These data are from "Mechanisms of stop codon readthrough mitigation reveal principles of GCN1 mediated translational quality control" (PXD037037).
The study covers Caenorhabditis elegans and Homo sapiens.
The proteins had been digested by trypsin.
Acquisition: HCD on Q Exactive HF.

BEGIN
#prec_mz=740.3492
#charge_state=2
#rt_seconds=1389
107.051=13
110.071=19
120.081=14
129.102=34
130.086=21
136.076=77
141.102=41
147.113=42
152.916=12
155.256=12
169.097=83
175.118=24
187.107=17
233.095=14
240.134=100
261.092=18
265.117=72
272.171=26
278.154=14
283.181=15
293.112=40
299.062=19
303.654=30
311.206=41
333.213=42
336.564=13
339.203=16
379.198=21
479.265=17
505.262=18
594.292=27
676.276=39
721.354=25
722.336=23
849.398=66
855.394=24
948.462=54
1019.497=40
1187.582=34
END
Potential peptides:
* YEPAAVSEQGDK[Carboxymethyl]K, 75%
Interpreted peaks:
y1-H2O	129.102
y1-NH3	130.086
imm(Y)	136.076
internal-PA-CO	141.102
y1	147.113
internal-PA	169.097
internal-VS	187.107
internal-PAA	240.134
a2	265.117
b2	293.112
y2	333.213
internal-PAAV	339.203
y4	505.262
y11²⁺	594.292
y7	849.398
y8	948.462
y9	1019.497
y11	1187.582